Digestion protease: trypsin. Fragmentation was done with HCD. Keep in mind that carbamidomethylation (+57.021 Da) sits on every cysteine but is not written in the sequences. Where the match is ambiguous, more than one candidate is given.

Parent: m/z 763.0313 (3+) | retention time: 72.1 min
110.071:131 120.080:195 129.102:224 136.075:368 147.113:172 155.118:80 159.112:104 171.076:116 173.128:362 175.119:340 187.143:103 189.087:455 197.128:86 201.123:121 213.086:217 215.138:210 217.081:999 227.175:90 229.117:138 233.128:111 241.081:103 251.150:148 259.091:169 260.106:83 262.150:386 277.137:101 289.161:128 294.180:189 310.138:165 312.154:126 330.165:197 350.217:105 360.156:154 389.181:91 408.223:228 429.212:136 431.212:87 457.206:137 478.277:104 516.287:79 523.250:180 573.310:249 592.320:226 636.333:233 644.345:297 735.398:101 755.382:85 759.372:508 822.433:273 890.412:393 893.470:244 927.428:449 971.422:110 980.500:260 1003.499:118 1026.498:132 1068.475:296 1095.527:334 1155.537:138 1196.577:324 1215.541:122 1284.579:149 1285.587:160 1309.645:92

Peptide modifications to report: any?
Negative.

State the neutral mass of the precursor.
Taking the proton mass 1.00728 off the m/z and then multiplying by 3 gives 2286.072 Da.

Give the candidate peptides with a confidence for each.
1. HLVQNYGDVEELMDAGNINR [99%]

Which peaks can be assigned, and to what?
759.372 y(7); 927.428 b(8); 890.412 y(8); 136.075 Y immonium; 175.119 y(1); 644.345 y(6); 573.310 y(5); 592.320 b(5); 1285.587 b(11) 13C; 360.156 internal LMD; 1284.579 b(11); 251.150 b(2); 1155.537 b(10); 1026.498 b(9); 110.071 H immonium; 289.161 y(2); 1003.499 y(9); 350.217 b(3); 478.277 b(4); 755.382 b(6); 516.287 y(4)